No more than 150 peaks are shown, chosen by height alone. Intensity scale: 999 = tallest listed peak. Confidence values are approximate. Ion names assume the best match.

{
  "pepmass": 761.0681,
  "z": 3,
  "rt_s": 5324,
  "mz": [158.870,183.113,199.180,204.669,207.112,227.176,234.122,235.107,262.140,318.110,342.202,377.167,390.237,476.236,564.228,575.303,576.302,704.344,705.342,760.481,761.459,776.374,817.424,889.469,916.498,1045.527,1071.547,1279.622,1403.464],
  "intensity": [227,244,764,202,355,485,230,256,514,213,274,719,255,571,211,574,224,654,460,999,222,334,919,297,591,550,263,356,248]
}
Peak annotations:
y2 262.140
y3 377.167
y4 476.236
y5 575.303
y6 704.344
y7 817.424
y8 916.498
y9 1045.527
y11 1279.622
b2 227.176
b3 390.237
b7 776.374
b8 889.469
a2 199.180
SF-CO internal 207.112
SF internal 235.107
EVL internal 342.202
y5 iso1 576.302
y6 iso1 705.342
ID: LIYVDDGILSFEVLEVVDDK (prob. 0.99)
Mods: none
Chemical formula: C105H165N21O35
Calculated monoisotopic mass: 2280.1777 Da
Precursor mass error: +2.1 ppm
Cleavages seen: 13 of 19
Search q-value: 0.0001
Species: Aspergillus brasiliensis
Observed mass: 2280.182 Da

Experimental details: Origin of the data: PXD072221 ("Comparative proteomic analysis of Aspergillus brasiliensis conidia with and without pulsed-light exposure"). The origin of the sample is Aspergillus brasiliensis CBS 101740. Proteolysis: trypsin. The experiment used Q Exactive HF as its mass spectrometer.